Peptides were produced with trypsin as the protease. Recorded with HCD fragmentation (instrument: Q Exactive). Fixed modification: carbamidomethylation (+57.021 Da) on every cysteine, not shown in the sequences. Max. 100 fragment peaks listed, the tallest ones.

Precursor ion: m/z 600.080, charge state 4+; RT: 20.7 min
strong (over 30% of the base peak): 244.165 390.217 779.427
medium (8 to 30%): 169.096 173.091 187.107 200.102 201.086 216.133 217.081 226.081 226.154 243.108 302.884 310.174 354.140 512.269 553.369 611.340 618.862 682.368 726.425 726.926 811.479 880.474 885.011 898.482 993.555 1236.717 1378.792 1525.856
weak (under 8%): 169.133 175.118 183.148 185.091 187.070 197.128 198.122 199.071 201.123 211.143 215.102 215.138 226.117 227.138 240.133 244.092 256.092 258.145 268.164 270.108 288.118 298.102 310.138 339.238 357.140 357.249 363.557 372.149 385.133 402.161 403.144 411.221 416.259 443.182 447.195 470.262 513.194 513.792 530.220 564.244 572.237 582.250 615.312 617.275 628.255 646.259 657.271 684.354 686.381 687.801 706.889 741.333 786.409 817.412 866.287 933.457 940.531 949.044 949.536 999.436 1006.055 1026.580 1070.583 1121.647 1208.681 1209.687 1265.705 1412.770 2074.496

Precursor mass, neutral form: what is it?
It is 2396.291 Da, since (m/z − 1.00728) × 4 gives that value.

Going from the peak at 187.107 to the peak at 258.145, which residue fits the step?
The gap equals 71.038 and corresponds to alanine (A), which has a residue mass of 71.037.

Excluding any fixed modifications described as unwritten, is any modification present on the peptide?
No reportable modification.

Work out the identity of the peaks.
y2: 244.165
y3: 357.249
y5: 553.369
y8: 898.482
y9: 1026.580
y9++: 513.792
y11: 1236.717
y11++: 618.862
y13++: 726.425
y15++: 811.479
y16++: 885.011
y17++: 949.044
y18++: 1006.055
y19++: 1070.583
b2: 187.107
b3: 258.145
y2-H2O: 226.154
y2-NH3: 227.138
y3-H2O: 339.238
y8-H2O: 880.474
y10-H2O: 1121.647
y17-NH3++: 940.531
b2-H2O: 169.096
b3-H2O: 240.133
int SAE-H2O: 270.108
int SAE: 288.118
int ENQ-H2O: 354.140
int ENQ: 372.149
int SAEN: 402.161
int NQFG: 447.195
int PLKSEE: 684.354
y13++ M+1: 726.926

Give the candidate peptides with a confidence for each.
VSAENQFGISKPLKSEEPVIPK
How sure: very high, 99%
Alternatives: -